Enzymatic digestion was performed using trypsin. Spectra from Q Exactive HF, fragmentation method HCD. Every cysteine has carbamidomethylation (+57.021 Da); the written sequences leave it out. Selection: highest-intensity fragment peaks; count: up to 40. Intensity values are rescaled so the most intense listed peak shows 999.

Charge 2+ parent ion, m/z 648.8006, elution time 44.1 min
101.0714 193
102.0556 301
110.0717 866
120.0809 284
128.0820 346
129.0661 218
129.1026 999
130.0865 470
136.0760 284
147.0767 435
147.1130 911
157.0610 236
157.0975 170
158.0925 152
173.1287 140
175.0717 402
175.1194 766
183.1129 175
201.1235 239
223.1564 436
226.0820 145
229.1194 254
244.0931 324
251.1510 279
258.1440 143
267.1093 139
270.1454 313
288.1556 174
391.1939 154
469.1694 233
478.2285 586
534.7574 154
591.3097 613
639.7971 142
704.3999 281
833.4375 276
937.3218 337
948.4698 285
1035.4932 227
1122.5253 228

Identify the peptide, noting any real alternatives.
SSSSDELISSER
ID confidence: 0.99

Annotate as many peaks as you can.
102.0556 [imm. E], 147.0767 [a2], 157.0610 [b2-H2O], 158.0925 [y1-NH3], 175.0717 [b2], 175.1194 [y1], 244.0931 [b3-H2O], 270.1454 [ISS-H2O internal], 288.1556 [ISS internal], 391.1939 [y3], 478.2285 [y4], 591.3097 [y5], 639.7971 [p-H2O^2], 704.3999 [y6], 833.4375 [y7], 948.4698 [y8], 1035.4932 [y9], 1122.5253 [y10]